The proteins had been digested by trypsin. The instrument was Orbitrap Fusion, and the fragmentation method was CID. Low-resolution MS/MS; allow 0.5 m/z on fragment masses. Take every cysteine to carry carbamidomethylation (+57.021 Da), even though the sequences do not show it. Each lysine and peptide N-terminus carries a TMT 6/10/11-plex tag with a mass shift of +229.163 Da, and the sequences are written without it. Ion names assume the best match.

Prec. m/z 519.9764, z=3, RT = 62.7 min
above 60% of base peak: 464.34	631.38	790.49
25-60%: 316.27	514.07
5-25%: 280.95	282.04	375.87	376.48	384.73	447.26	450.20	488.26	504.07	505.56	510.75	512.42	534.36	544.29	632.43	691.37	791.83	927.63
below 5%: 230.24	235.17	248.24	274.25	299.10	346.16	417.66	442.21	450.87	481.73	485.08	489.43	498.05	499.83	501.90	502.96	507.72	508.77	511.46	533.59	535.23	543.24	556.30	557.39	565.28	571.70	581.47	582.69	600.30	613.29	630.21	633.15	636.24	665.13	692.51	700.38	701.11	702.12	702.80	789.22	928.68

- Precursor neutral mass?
  1556.907 Da. Working: subtract the proton mass 1.00728 from the m/z, then multiply by 3.

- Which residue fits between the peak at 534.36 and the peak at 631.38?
  The gap comes to 97.02. The residue that fits is proline (P), residue mass 97.05.

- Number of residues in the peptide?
  10 residues in total.

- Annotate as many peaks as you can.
  447.26 is y2, 534.36 is y3, 631.38 is y4, 384.73 is y5^2, 507.72 is y7^2, 544.29 is b3, 691.37 is b4, 790.49 is b5, 927.63 is b6, 464.34 is b6^2, 556.30 is b8^2, 375.87 is y5-H2O^2, 316.27 is a1 or y4^2, 514.07 is p-H2O^3, 535.23 is y3 iso1, 632.43 is y4 iso1, 692.51 is b4 iso1, 928.68 is b6 iso1

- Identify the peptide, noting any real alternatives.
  {"NTVFVHPSAK": 0.99}

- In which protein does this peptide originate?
  Vesicle-fusing ATPase (PAPYR_9960, A0ABQ8UCR1), residues 467 to 476.